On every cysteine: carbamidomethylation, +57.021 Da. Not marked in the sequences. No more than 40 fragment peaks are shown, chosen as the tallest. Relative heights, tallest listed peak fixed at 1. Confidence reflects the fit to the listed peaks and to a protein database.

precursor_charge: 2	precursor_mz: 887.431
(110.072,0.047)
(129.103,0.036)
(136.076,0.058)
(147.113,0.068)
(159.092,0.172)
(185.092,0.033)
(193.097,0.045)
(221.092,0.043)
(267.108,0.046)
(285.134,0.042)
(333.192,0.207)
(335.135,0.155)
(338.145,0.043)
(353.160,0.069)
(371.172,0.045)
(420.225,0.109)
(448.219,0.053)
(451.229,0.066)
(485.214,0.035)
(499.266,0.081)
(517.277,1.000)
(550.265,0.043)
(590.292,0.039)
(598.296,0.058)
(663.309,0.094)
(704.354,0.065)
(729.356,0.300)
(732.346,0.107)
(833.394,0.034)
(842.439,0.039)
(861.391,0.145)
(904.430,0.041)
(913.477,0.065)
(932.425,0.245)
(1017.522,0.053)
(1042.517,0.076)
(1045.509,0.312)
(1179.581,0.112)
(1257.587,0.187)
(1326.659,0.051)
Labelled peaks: y1 (147.113) | y2 (333.192) | y3 (420.225) | y4 (517.277) | y6 (729.356) | y7 (842.439) | y8 (913.477) | y9 (1042.517) | y10 (1179.581) | y10 2+ (590.292) | y11 (1326.659) | b2 (221.092) | b3 (335.135) | b4 (448.219) | b6 (732.346) | b7 (861.391) | b8 (932.425) | b9 (1045.509) | b11 (1257.587) | y1-H2O (129.103) | y4-H2O (499.266) | a2 (193.097) | a6 (704.354) | a7 (833.394) | a8 (904.430) | int(PS) (185.092) | int(HE) (267.108) | int(FH) (285.134) | int(HEA) (338.145) | int(PSW-H2O) (353.160) | int(PSW) (371.172) | int(HEAI) (451.229) | int(FHEA) (485.214) | H immonium (110.072) | Y immonium (136.076) | W immonium (159.092)
Best match: GYNLFHEAIPDPSWK (0.99)
Modifications: none | Intensity explained: 94% | Bond coverage: 12 of 14 | Organism: Homo sapiens | Order taken from the database: G1-Y2, P10-D11

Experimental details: Sample from Homo sapiens. Peptide fragmentation: HCD.